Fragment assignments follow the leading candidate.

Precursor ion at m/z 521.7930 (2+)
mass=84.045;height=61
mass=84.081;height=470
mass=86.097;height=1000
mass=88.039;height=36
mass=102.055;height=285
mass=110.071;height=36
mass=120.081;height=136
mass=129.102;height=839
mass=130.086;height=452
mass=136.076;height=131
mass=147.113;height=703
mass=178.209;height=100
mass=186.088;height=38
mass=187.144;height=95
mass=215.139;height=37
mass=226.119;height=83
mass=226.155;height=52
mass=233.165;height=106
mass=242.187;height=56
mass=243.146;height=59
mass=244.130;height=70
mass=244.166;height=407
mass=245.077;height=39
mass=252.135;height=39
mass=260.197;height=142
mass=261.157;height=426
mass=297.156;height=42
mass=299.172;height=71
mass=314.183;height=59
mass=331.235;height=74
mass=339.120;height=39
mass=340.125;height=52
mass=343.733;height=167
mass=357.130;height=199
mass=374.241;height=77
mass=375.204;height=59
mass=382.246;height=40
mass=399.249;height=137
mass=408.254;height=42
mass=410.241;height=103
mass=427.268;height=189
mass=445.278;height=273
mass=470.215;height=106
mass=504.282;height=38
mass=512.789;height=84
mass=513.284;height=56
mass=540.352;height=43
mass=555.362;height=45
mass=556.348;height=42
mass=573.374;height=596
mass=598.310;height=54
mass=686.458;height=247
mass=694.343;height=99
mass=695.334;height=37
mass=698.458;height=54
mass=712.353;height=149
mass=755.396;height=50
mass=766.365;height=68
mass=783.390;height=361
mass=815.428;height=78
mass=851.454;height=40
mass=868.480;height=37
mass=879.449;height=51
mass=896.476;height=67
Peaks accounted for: 147.113 is y1, 261.157 is y2, 374.241 is y3, 445.278 is y4, 573.374 is y5, 686.458 is y6, 343.733 is y6++, 129.102 is y1-H2O, 130.086 is y1-NH3, 243.146 is y2-H2O, 244.130 is y2-NH3, 427.268 is y4-H2O, 556.348 is y5-NH3, 512.789 is p-H2O++, 242.187 is internal LK, 299.172 is internal AIN, 84.081 is immonium K-NH3, 86.097 is immonium L/I, 136.076 is immonium Y, 513.284 is p-H2O++ isotope
Rank 1: Y[+79.9663]ILKAINK
Conf.: near certain
Chemical formula: C46H80N11O14P
Theoretical neutral mass: 1041.5624 Da
Error: +8.7 ppm
Intensity explained: 61%
Cleavages seen: 6 of 7

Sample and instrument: Taxonomy: Borreliella burgdorferi. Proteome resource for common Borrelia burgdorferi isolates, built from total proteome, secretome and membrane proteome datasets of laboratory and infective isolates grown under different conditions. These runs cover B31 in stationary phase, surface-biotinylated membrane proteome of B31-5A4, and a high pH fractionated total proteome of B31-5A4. Recorded for this sample: run type: fraction series; strain: B31-5A4; extract: total proteome, high pH reversed-phase fractionation; fraction: fraction 2.